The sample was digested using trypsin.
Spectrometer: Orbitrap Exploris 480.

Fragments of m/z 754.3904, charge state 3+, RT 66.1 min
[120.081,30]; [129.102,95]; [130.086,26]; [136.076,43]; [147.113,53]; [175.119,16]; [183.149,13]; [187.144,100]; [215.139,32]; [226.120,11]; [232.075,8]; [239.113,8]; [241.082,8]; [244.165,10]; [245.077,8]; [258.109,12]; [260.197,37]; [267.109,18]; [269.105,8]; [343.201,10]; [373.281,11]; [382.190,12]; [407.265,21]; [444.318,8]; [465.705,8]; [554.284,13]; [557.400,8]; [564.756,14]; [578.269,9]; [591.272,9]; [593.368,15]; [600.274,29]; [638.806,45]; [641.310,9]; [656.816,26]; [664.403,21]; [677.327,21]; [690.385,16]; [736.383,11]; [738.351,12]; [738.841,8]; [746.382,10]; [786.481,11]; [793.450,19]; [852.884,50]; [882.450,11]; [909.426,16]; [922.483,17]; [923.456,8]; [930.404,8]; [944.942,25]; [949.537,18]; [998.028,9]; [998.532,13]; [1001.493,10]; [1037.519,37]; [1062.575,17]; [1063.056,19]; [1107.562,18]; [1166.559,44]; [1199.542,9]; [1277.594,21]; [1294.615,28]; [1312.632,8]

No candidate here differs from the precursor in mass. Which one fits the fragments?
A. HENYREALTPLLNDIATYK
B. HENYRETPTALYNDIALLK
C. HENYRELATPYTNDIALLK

Candidate B.

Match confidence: almost certain, 99%
Fragment ions: 129.10 y1-H2O, 130.09 y1-NH3, 136.08 immonium Y, 147.11 y1, 187.14 y3 2+, 239.11 a2, 260.20 y2, 267.11 b2, 373.28 y3, 444.32 y4, 465.71 b7 2+, 557.40 y5, 564.76 b9 2+, 591.27 b10-H2O 2+, 600.27 b10 2+, 656.82 b11 2+, 738.35 b12 2+, 786.48 y7, 852.88 b14 2+, 909.43 b15 2+, 930.40 b7, 944.94 b16 2+, 949.54 y8, 998.03 y17 2+, 998.53 y17 2+ isotope, 1001.49 b17 2+, 1199.54 b10, 1294.62 b11-H2O, 1312.63 b11
Likely also present: TLQEDEEASVFLK/2 at m/z 754.88, with 215.14 b2, 407.27 y3, 593.37 y5, 664.40 y6, 793.45 y7, 922.48 y8, 1037.52 y9, 1166.56 y10